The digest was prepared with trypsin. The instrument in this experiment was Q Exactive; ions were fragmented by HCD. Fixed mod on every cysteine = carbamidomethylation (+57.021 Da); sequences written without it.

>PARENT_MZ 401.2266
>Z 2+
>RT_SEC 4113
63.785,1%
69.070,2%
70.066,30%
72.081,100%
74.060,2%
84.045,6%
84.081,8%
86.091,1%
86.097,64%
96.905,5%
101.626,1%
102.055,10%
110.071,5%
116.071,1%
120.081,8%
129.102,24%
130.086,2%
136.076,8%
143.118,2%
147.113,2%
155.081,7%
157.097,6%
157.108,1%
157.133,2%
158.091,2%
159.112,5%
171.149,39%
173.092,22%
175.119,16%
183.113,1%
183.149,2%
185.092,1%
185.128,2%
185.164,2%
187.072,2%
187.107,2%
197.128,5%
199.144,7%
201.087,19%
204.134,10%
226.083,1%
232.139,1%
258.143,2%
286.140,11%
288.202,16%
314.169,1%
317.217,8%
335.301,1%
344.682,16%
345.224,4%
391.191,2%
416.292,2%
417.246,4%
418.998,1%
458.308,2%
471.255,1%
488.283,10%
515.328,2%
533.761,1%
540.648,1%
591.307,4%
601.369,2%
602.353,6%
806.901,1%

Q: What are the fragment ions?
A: Imm-E-H2O = 84.045; Imm-L/I = 86.097; Imm-E = 102.055; y1-H2O = 157.108; y1-NH3 = 158.091; a2 = 173.092; y1 = 175.119; b2 = 201.087; y2 = 288.202; b3 = 314.169; y3 = 417.246; y4-NH3 = 471.255; y4 = 488.283; y5 = 601.369

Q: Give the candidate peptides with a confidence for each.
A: AEIAELR
Reliability: 90%
Competing matches: AELAELR, probability 10%
The sequence fits with Ile and with Leu.

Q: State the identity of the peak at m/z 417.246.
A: The peak at m/z 417.246 is the ion y3, which here means the last 3 residues (ELR), charge 1+.

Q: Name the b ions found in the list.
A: b2 and b3.